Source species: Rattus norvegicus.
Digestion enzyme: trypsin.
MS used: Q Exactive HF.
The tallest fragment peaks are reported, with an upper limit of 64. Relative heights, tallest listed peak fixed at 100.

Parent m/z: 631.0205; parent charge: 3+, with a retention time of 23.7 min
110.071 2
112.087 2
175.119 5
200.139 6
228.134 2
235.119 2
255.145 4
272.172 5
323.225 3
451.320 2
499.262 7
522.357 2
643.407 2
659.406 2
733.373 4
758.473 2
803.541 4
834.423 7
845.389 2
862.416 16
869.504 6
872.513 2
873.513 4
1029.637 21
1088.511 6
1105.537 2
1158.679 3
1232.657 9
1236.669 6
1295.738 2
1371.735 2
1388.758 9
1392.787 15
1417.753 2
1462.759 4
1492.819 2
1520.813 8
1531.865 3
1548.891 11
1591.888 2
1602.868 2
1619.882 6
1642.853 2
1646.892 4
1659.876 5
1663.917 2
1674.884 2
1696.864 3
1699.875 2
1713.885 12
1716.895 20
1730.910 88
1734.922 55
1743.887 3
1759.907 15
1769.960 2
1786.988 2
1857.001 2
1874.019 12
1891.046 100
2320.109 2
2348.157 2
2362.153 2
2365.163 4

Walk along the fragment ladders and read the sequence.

Precursor record: m/z 631.0205 | charge 3+ | neutral mass 1890.040 Da.

Take water plus a proton (19.018) as the start and read the y series from the C-terminus:
y1 175.119: +156.101 = R
y2 272.172: +97.053 = P
y4 803.541: +531.369 = a gap that may be K(+304.21) + V (this step gives no order)
y6 1029.637: +226.096 = a gap that may be E + P (this step gives no order)
y7 1158.679: +129.042 = E
y8 1295.738: +137.059 = H
y9 1392.787: +97.049 = P
y10 1548.891: +156.104 = R
y11 1663.917: +115.026 = D
Difference between MH+ and the last y ion: 227.13 = a gap that may be A + R, or L/I + N, or Q + V (this step gives no order)

The b series goes from the N-terminus, and its starting value is a proton (1.007):
b2 228.134: +227.127 = a gap that may be A + R, or L/I + N, or Q + V (this step gives no order)
b4 499.262: +271.128 = a gap that may be D + R (this step gives no order)
b6 733.373: +234.111 = a gap that may be A + Y, or F + S, or H + P (this step gives no order)
b7 862.416: +129.043 = E
b9 1088.511: +226.095 = a gap that may be E + P (this step gives no order)
b10 1520.813: +432.302 = K(+304.21)
b11 1619.882: +99.069 = V
Spacing between the final b ion and MH+ minus water: 253.15 = a gap that may be P + R (this step gives no order)

What the steps support is {227.127}DRPHE{226.095}K[TMTpro]VPR; they leave the rest open.

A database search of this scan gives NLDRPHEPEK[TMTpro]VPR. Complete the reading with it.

NL accounts for the 227.127 gap (calc. 227.127).
PE accounts for the 226.095 gap (calc. 226.095).
Peptide mass: 1890.040 Da (calculated).

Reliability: confident, 99%
Peak labels: immonium H = 110.071 | immonium R-NH3 = 112.087 | y_1 = 175.119 | a_2 = 200.139 | b_2 = 228.134 | y_2-NH3 = 255.145 | y_2 = 272.172 | b_4 = 499.262 | int(PEK[TMTpro]) = 659.406 | b_6 = 733.373 | int(PEK[TMTpro]V) = 758.473 | y_4 = 803.541 | a_7 = 834.423 | b_7-NH3 = 845.389 | b_7 = 862.416 | y_6 = 1029.637 | b_9 = 1088.511 | y_7 = 1158.679 | y_8 = 1295.738 | y_9 = 1392.787 | a_10 = 1492.819 | b_10 = 1520.813 | y_10-NH3 = 1531.865 | y_10 = 1548.891 | a_11 = 1591.888 | b_11-NH3 = 1602.868 | b_11 = 1619.882 | y_11-NH3 = 1646.892 | y_11 = 1663.917 | parent = 1891.046